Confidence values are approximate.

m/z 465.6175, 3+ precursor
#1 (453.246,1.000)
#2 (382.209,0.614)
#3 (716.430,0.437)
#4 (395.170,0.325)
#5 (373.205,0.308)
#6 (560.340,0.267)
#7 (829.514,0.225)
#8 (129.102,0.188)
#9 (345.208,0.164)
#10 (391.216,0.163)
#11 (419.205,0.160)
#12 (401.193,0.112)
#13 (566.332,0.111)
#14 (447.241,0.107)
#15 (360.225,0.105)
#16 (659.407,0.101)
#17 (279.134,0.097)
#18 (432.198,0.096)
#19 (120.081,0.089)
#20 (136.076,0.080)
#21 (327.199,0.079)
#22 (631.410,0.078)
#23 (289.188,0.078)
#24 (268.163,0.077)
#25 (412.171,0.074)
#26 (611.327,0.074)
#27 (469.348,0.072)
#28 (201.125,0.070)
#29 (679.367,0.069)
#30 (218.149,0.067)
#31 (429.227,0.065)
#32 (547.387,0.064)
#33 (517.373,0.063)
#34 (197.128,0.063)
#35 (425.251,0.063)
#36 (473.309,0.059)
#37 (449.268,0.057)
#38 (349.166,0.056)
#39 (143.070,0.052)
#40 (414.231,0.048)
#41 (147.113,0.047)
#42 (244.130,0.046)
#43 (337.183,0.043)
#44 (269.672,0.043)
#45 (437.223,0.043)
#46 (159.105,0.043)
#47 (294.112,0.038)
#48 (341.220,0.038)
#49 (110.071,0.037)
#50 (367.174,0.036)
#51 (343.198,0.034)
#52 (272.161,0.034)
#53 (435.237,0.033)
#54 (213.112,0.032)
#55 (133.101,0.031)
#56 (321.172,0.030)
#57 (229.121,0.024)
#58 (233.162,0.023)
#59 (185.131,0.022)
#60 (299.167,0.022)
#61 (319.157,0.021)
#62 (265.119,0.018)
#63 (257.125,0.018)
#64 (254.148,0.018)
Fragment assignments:
| m/z | ion |
|---|---|
| 147.11 | y1 +K |
| 218.15 | y2 +A |
| 289.19 | y3 +A |
| 360.23 | y4 +A |
| 473.31 | y5 +L |
| 560.34 | y6 +S |
| 659.41 | y7 +V |
| 716.43 | y8 +G |
| 829.51 | y9 +L |
| 197.13 | b2 +[+26.0157]-LG |
| 268.16 | b3 +A |
| 382.21 | b4 +N |
| 453.25 | b5 +A |
| 566.33 | b6 +I |
| 129.10 | y1-18 |
| 201.13 | y2-17 |
| 272.16 | y3-17 |
| 343.20 | y4-17 |
| 435.24 | b5-18 |
| 425.25 | a5 |
| 244.13 | GVS internal |
| 257.13 | ANA internal |
Suggested sequence: [+26.0157]-LGANAILGVSLAAAK, 90%
Calculated monoisotopic mass: 1393.8293 Da
Intensity explained: 55%
Bond coverage: 13 of 14
Measured neutral mass: 1393.831 Da
Residues whose order the peaks leave open: L1-G2

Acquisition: Cleavage enzyme: trypsin.